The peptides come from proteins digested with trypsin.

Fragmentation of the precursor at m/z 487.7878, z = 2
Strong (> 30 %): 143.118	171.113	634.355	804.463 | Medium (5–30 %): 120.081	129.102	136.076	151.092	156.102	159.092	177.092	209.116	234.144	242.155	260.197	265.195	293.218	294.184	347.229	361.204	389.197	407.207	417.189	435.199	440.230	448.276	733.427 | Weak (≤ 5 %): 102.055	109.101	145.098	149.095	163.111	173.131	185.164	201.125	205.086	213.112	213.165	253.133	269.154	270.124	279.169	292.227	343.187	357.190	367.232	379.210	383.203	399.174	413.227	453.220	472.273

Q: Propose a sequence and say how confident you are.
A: AVAVWTLSK
Probability correct: 99%
Alternatives: none found

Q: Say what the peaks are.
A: y1-H2O (129.102) | a2 (143.118) | imm. W (159.092) | b2 (171.113) | internal-LS (201.125) | y2 (234.144) | y3 (347.229) | internal-AVW (357.190) | y4 (448.276) | y5 (634.355) | y6 (733.427) | y7 (804.463)

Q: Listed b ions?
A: b2.

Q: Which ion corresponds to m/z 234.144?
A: Assignment for m/z 234.144: y2, i.e. the last 2 residues (SK), charge 1+.